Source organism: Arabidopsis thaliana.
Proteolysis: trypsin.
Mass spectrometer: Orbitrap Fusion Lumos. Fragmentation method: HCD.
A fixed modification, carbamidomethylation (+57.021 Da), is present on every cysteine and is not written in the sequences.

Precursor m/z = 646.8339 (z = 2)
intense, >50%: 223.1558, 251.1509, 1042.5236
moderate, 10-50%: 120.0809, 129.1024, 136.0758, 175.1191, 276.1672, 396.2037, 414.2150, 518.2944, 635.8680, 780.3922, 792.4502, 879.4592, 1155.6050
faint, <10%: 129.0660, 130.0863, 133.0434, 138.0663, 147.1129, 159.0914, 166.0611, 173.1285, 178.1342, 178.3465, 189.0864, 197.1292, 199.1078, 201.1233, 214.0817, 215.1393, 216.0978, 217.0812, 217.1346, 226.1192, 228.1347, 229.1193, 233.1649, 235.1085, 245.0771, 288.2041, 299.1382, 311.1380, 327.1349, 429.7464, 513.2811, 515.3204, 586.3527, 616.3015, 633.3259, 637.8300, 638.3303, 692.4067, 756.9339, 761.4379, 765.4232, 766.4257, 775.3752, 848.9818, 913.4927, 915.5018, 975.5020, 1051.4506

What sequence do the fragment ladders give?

Precursor m/z 646.8339, charge 2+, neutral mass 1291.653 Da.

y series (read from the C-terminus; start 19.018, water plus a proton):
y1 175.1191: +156.1013 = R
y2 276.1672: +101.0481 = T
y4 518.2944: +242.1272 = a gap consistent with E + L/I, or K + N
y5 633.3259: +115.0315 = D
y6 780.3922: +147.0663 = F
y7 879.4592: +99.0670 = V
y8 1042.5236: +163.0644 = Y
y9 1155.6050: +113.0814 = L/I
From the last y ion to the whole peptide (MH+): 137.06 = H

b ladder from the N-terminus, baseline proton = 1.007:
b2 251.1509: +250.1436 = a gap consistent with H + L/I
b3 414.2150: +163.0641 = Y
b4 513.2811: +99.0661 = V
b6 775.3752: +262.0941 = a gap consistent with D + F, or M + M

What the steps support is HLYVFD[242.1272]TR; they leave the rest open. L stands for leucine or isoleucine, which have the same mass.

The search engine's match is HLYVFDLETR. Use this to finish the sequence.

242.1272: LE, 242.127 by calculation
Total: 1291.656 Da calculated, 1291.653 Da from the precursor.

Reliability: very high
Fragment matches:
1042.5236 y8
251.1509 b2
223.1558 a2
1155.6050 y9
879.4592 y7
518.2944 y4
120.0809 immonium F
780.3922 y6
136.0758 immonium Y
396.2037 b3-H2O
276.1672 y2
175.1191 y1
414.2150 b3
638.3303 parent-H2O++ isotope
637.8300 parent-H2O++
633.3259 y5
201.1233 internal DL-CO
513.2811 b4
229.1193 internal DL
775.3752 b6
616.3015 y5-NH3